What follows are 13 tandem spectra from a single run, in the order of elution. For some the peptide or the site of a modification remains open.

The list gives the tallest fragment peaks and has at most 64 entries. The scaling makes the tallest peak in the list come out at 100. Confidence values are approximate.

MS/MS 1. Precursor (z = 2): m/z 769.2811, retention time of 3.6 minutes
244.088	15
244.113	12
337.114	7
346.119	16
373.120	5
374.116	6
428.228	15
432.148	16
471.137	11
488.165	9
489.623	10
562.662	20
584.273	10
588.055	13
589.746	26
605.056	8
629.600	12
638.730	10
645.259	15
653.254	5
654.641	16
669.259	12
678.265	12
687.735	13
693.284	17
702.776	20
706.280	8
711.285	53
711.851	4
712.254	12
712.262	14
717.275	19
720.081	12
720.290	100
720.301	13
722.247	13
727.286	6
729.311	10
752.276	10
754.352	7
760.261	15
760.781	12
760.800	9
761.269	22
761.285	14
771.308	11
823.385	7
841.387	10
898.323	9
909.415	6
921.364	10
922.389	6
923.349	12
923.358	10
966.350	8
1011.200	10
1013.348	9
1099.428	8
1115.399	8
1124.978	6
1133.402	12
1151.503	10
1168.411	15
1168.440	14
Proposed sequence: NEEDEGHSNSS[+79.9663]PR
Chance of being right: 0.80
Not ruled out: NEEDEGHSNS[+79.9663]SPR 0.15
Positional isomers that this scan does not fully resolve.
Species: Homo sapiens
Peak labels for the leading candidate: y4-H3PO4+ (428.228) | b4-NH3+ (471.137) | b4+ (488.165) | y11-H2O++ (638.730) | y12++ (712.262) | parent-H3PO4++ (720.290) | y6+ (727.286) | y8-H3PO4+ (823.385) | b8+ (898.323) | y8+ (921.364) | b11-H3PO4+ (1168.411)

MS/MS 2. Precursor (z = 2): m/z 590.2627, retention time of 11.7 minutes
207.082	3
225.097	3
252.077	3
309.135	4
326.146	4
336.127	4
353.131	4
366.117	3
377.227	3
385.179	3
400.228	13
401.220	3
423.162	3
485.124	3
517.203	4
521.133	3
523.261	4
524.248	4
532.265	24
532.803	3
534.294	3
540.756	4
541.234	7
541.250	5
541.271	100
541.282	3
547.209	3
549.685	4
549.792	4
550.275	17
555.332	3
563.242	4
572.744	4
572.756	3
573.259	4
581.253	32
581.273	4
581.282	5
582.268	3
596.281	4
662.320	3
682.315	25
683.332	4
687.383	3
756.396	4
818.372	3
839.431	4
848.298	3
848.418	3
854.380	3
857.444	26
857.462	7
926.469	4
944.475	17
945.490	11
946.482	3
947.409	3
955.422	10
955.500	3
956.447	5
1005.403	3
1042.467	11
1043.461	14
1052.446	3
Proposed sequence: HSTS[+79.9663]SLSPQR
Chance of being right: 0.50
Not ruled out: HSTSSLS[+79.9663]PQR 0.45; HSTSS[+79.9663]LSPQR 0.05
Positional isomers that this scan does not fully resolve.
Species: Homo sapiens
Peak labels for the leading candidate: b2+ (225.097) | b3+ (326.146) | y3+ (400.228) | parent-H3PO4++ (541.271) | parent-H2O++ (581.253) | b7-H3PO4+ (682.315) | y6+ (687.383) | y7-H3PO4+ (756.396) | y7+ (854.380) | y8-H3PO4+ (857.444) | y9-H3PO4+ (944.475) | y8+ (955.422) | b9+ (1005.403) | y9+ (1042.467)

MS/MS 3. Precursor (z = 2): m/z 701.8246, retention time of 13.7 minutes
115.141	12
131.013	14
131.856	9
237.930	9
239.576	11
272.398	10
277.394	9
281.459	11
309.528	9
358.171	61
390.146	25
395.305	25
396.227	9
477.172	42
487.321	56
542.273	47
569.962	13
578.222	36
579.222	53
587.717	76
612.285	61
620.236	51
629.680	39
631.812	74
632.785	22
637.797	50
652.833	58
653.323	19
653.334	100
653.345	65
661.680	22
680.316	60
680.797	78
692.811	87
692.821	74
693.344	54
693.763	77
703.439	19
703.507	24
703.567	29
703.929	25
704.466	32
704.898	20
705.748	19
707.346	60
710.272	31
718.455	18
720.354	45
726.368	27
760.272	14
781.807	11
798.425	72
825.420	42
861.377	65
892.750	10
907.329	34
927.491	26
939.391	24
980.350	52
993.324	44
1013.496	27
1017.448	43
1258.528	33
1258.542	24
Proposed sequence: AGQERPSVTSY[+79.9663]K
Chance of being right: 0.90
Not ruled out: none in contention
Calculated mass: 1401.6290 Da | Cleavages seen: 5 of 11 | Species: Homo sapiens
Peak labels: y2+ (390.146) | y3+ (477.172) | b5+ (542.273) | y4+ (578.222) | y10++ (637.797) | parent-H3PO4++ (652.833) | parent-H2O++ (692.821) | b8+ (825.420) | y7+ (861.377) | b10+ (1013.496)

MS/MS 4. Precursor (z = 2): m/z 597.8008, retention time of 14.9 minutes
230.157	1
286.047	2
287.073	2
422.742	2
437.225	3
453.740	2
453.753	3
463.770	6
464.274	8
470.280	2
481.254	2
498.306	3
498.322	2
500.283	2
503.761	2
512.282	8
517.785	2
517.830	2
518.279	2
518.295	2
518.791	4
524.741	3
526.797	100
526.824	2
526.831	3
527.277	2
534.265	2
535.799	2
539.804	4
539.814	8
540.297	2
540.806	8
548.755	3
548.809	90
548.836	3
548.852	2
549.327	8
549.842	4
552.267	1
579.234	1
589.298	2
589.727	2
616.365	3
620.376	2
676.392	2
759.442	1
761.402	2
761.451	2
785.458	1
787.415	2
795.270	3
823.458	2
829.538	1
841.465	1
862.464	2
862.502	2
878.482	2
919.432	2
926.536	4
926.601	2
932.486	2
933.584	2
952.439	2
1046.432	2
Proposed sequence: TS[+79.9663]PGRPLGTTK
Chance of being right: 0.60
Not ruled out: T[+79.9663]SPGRPLGTTK 0.30
Positional isomers that this scan does not fully resolve.
Species: Homo sapiens
Peak labels for the leading candidate: y9++ (463.770) | b5-H3PO4+ (481.254) | b10++ (524.741) | parent-H3PO4++ (548.809) | b5+ (579.234) | y6+ (616.365) | y9+ (926.536)

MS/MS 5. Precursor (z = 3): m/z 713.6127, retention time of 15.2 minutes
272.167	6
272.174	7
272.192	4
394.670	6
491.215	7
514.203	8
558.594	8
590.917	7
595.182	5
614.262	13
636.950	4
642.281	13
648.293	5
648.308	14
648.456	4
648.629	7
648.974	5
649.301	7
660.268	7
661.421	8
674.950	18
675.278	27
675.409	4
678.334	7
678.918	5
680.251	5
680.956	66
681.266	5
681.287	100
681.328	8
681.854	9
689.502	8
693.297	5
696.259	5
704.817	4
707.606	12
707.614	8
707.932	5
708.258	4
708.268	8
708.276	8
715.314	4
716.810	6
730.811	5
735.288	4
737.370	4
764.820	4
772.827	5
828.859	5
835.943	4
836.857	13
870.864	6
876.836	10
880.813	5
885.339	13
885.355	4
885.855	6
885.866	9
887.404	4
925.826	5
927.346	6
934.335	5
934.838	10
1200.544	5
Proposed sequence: NSS[+79.9663]PEDRYEEQERS[+79.9663]PR
Chance of being right: 0.60
Not ruled out: NS[+79.9663]SPEDRYEEQERS[+79.9663]PR 0.20; NSS[+79.9663]PEDRY[+79.9663]EEQERSPR 0.05
Positional isomers that this scan does not fully resolve.
Species: Homo sapiens
Peak labels for the leading candidate: y2+ (272.174) | y7++ (491.215) | y13+++ (590.917) | b5+ (595.182) | parent-H3PO4+++ (680.956) | parent-H3PO4+++ iso1 (681.287) | parent-H2O+++ (707.606) | parent-NH3+++ (707.932) | b11++ (708.258) | parent-NH3+++ iso1 (708.268) | y10++ (715.314) | y11++ (772.827) | b14-H3PO4++ (885.339) | y13++ (885.866) | b14-NH3++ (925.826) | b14++ (934.335) | b14++ iso1 (934.838)

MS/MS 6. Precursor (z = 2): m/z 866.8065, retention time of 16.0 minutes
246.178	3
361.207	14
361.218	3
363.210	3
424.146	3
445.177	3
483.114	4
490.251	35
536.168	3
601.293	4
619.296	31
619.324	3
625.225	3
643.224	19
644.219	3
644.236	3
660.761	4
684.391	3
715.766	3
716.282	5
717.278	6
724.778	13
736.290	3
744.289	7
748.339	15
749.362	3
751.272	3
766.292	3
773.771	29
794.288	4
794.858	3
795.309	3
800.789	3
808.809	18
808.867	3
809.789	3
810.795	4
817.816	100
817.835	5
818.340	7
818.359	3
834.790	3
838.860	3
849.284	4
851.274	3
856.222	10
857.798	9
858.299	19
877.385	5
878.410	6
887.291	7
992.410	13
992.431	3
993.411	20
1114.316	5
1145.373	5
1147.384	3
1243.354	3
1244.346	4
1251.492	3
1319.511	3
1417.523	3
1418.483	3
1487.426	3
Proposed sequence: GGTGNWMS[+79.9663]Y[+79.9663]VNC[+57.0215]AR
Chance of being right: 0.40
Not ruled out: GGT[+79.9663]GNWMS[+79.9663]YVNC[+57.0215]AR 0.20
Positional isomers that this scan does not fully resolve.
Peak labels for the leading candidate: y5+ (619.296) | y12-H2O++ (800.789) | y12++ (809.789) | parent-H3PO4++ (817.816) | parent-H2O++ (857.798) | parent-NH3++ (858.299) | b9+ (1114.316) | b12+ (1487.426)

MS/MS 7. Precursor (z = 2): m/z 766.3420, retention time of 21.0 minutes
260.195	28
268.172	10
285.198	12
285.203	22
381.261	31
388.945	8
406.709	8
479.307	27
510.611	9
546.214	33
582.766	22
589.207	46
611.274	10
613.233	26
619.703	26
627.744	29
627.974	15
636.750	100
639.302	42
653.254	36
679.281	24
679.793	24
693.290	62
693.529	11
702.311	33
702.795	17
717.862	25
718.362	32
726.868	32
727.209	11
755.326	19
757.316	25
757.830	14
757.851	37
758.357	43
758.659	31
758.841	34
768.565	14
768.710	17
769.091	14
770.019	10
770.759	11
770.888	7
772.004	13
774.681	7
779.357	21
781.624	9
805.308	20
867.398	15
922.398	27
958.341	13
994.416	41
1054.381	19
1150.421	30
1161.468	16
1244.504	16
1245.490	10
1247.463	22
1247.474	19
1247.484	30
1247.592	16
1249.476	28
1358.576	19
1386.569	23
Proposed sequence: KRPPGY[+79.9663]Y[+79.9663]SYLK
Chance of being right: 0.65
Not ruled out: KRPPGY[+79.9663]YSY[+79.9663]LK 0.25
Positional isomers that this scan does not fully resolve.
Species: Homo sapiens
Peak labels for the leading candidate: y2+ (260.195) | b2-NH3+ (268.172) | b2+ (285.203) | b4+ (479.307) | b9-H2O++ (627.744) | b9++ (636.750) | b10++ (693.290) | parent-NH3++ (757.830) | b6+ (779.357) | y8+ (1150.421) | y9+ (1247.474)

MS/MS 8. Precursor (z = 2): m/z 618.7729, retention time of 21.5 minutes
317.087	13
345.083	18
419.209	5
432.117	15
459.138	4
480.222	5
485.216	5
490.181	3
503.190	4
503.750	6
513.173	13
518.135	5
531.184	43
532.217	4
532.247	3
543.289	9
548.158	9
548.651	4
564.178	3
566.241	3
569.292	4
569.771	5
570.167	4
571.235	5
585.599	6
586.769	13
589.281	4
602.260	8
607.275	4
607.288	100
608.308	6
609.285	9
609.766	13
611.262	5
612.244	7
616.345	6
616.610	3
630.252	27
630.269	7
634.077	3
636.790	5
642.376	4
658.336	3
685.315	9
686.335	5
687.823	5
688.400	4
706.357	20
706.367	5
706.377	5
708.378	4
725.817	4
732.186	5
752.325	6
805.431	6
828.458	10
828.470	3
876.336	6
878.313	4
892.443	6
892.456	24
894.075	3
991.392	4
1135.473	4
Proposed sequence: TY[+79.9663]SVVPM[+15.9949]TSR
Chance of being right: 0.99
Not ruled out: none in contention
Calculated mass: 1235.5257 Da | Cleavages seen: 5 of 9 | Species: Homo sapiens
Peak labels: a2+ (317.087) | b2+ (345.083) | b3+ (432.117) | a4+ (503.190) | b4-H2O+ (513.173) | b4+ (531.184) | y5-CH4SO+ (543.289) | parent-CH4SO++ (586.769) | y5-H2O+ (589.281) | a5+ (602.260) | y5+ (607.288) | parent-H2O++ (609.766) | b5-H2O+ (612.244) | b5+ (630.252) | y6+ (706.357) | y7+ (805.431) | y8-CH4SO+ (828.458) | y8+ (892.456) | y9+ (1135.473)

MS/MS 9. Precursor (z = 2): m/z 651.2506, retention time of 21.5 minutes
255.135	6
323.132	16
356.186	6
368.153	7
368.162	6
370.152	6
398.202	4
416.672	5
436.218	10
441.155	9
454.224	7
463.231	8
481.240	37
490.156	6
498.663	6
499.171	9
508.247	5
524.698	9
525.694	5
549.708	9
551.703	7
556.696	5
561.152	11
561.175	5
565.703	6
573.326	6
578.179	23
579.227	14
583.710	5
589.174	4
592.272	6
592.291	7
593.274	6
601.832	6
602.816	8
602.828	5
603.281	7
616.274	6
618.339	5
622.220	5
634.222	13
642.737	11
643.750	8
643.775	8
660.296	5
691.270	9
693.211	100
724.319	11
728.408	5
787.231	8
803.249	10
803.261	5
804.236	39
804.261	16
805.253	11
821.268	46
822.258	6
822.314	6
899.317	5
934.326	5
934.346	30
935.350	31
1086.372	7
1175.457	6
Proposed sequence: [-17.0265]-QAANLQDC[+57.0215]Y[+79.9663]R
Chance of being right: 0.99
Not ruled out: none in contention
Calculated mass: 1300.4908 Da | Cleavages seen: 5 of 9 | Species: Homo sapiens
Peak labels: b4+ (368.153) | b5-H2O+ (463.231) | b5+ (481.240) | y7++ (524.698) | y8-NH3++ (551.703) | y3-NH3+ (561.152) | y3+ (578.179) | b6-NH3+ (592.272) | parent-NH3++ (642.737) | y4+ (693.211) | b7+ (724.319) | y5-H2O+ (803.249) | y5-NH3+ (804.236) | y5+ (821.268) | y6+ (934.346) | y6+ iso1 (935.350)

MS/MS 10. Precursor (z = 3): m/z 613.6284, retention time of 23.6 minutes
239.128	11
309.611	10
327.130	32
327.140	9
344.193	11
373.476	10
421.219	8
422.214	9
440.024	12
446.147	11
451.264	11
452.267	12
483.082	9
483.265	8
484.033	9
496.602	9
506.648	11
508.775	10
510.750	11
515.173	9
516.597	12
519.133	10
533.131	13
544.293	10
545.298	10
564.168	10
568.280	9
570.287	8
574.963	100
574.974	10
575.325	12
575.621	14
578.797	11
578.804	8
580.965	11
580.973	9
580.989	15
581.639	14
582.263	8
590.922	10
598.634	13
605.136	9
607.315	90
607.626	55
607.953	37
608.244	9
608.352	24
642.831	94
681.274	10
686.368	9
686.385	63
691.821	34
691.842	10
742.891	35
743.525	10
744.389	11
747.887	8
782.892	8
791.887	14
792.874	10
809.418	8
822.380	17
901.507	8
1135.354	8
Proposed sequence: QQSIAGS[+79.9663]ADSKPIDVSR
Chance of being right: 0.99
Not ruled out: none in contention
Calculated mass: 1837.8571 Da | Cleavages seen: 6 of 16 | Species: Homo sapiens
Peak labels: b3-NH3+ (327.130) | y3-NH3+ (344.193) | y8++ (451.264) | y9++ (508.775) | y10++ (544.293) | b6-NH3+ (568.280) | y11-H3PO4++ (578.804) | parent-H3PO4+++ (580.965) | y12-H3PO4++ (607.315) | parent-H2O+++ (607.626) | parent-NH3+++ (607.953) | y13-H3PO4++ (642.831) | y6+ (686.385) | y13++ (691.821) | y15-H3PO4++ (742.891) | y15++ (791.887) | y8+ (901.507)

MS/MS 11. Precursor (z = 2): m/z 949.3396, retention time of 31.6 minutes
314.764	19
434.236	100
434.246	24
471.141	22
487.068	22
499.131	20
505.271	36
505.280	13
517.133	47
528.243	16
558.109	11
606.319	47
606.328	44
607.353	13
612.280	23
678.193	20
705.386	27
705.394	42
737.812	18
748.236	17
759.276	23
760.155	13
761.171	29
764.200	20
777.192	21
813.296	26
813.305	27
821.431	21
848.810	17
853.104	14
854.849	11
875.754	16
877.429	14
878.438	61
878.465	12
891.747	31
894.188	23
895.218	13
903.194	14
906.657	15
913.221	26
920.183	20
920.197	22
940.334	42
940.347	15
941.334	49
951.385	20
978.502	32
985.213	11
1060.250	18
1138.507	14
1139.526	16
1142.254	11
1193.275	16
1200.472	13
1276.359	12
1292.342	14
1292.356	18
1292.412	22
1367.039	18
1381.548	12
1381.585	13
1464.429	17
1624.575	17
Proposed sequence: SDAY[+79.9663]Y[+79.9663]C[+57.0215]TGDVTAWTK
Chance of being right: 0.99
Not ruled out: none in contention
Calculated mass: 1896.6679 Da | Cleavages seen: 9 of 14 | Species: Homo sapiens
Peak labels: y3+ (434.236) | b4-H2O+ (499.131) | y4+ (505.280) | b4+ (517.133) | y5+ (606.328) | y6+ (705.394) | b5+ (760.155) | y8+ (877.429) | b6+ (920.197) | parent-H2O++ (940.334) | y9+ (978.502) | b8-H2O+ (1060.250) | y10+ (1138.507) | b9+ (1193.275) | b10+ (1292.356) | y11+ (1381.548) | b12+ (1464.429) | y12+ (1624.575)

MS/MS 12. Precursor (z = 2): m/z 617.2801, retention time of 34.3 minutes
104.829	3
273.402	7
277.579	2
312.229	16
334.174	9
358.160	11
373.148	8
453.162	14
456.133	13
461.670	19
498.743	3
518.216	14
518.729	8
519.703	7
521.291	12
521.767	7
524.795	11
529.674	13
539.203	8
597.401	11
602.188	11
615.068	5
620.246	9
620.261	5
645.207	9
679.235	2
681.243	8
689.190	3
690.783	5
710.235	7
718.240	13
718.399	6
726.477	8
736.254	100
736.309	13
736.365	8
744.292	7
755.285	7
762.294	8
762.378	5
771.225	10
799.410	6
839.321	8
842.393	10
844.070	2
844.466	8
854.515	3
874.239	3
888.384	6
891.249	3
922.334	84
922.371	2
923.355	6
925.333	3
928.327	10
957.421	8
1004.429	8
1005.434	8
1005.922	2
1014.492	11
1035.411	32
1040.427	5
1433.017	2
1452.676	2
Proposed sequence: VVLWGSDY[+79.9663]SK
Chance of being right: 0.90
Not ruled out: none in contention
Calculated mass: 1232.5479 Da | Cleavages seen: 4 of 9 | Species: Homo sapiens
Peak labels: b3+ (312.229) | y7-NH3++ (453.162) | y7++ (461.670) | y8++ (518.216) | y5+ (679.235) | y6-H2O+ (718.240) | y6+ (736.254) | y7+ (922.334) | y8+ (1035.411)

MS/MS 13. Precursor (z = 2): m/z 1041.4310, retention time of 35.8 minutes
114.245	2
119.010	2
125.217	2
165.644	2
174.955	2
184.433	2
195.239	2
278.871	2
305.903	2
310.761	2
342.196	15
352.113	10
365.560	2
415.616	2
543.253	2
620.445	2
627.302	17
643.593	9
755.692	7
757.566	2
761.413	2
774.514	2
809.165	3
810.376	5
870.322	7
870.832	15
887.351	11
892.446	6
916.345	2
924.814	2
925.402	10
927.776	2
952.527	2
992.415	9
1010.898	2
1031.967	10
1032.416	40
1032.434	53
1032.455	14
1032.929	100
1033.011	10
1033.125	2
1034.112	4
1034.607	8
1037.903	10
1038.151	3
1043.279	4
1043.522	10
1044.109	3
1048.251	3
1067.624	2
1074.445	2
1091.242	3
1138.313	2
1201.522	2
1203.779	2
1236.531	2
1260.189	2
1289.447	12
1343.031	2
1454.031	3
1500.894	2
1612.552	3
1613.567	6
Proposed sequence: EVIKPY[+79.9663]DWTY[+79.9663]TTDYK
Chance of being right: 0.70
Not ruled out: EVIKPY[+79.9663]DWTYTTDY[+79.9663]K 0.20
Positional isomers that this scan does not fully resolve.
Species: Homo sapiens
Peak labels for the leading candidate: b3+ (342.196) | y5+ (627.302) | b6+ (810.376) | y6+ (870.322) | y12++ (870.832) | b7+ (925.402) | parent-H2O++ (1032.434) | parent-NH3++ (1032.929) | y11+ (1612.552) | y11+ iso1 (1613.567)

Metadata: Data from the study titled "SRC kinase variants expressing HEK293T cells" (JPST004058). The sample was obtained from Homo sapiens. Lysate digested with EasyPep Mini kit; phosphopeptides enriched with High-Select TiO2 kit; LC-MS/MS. The proteins had been digested by trypsin.